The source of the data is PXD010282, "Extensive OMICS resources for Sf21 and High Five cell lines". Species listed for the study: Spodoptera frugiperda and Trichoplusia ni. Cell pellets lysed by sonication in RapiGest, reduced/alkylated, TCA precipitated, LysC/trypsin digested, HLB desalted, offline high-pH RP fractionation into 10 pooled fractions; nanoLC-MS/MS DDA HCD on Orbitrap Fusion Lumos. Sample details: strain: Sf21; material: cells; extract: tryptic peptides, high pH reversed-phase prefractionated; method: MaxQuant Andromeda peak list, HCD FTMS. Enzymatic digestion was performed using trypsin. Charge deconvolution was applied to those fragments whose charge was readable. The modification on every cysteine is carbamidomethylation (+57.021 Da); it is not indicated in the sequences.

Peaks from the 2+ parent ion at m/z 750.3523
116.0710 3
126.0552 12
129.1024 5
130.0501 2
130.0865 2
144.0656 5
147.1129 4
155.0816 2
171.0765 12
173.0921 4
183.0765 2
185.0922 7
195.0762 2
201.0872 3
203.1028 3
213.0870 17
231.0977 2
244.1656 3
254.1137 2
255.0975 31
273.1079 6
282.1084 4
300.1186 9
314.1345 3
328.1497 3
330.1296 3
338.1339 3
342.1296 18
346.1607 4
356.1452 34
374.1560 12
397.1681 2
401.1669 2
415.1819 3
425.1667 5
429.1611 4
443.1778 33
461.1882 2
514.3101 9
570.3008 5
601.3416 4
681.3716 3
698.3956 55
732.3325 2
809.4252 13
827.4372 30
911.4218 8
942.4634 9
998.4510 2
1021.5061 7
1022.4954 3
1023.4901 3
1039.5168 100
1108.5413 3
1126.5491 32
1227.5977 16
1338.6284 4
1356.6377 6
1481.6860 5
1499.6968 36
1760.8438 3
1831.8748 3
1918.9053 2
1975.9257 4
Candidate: (ac)-TETSPDEPSPNRK
Assignment confidence: 0.99
Precursor error: +0.1 ppm | Share of listed intensity explained: 85% | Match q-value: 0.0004 | Measured neutral mass: 1498.690 Da
What each peak is: 147.1129 y1, 514.3101 y4, 601.3416 y5, 698.3956 y6, 827.4372 y7, 942.4634 y8, 1039.5168 y9, 1126.5491 y10, 1227.5977 y11, 1356.6377 y12, 144.0656 b1, 273.1079 b2, 374.1560 b3, 461.1882 b4, 129.1024 y1-H2O, 130.0865 y1-NH3, 681.3716 y6-NH3, 809.4252 y7-H2O, 1021.5061 y9-H2O, 1022.4954 y9-NH3, 1108.5413 y10-H2O, 1338.6284 y12-H2O, 255.0975 b2-H2O, 356.1452 b3-H2O, 443.1778 b4-H2O, 116.0710 a1, 346.1607 a3, 1499.6968 p, 185.0922 int(SP), 203.1028 int(ET-CO), 213.0870 int(PD), 231.0977 int(ET), 282.1084 int(SPD-H2O), 300.1186 int(SPD), 314.1345 int(EPS), 342.1296 int(PDE), 401.1669 int(TSPD), 415.1819 int(ETSP), 429.1611 int(SPDE), 1023.4901 y9-NH3 13C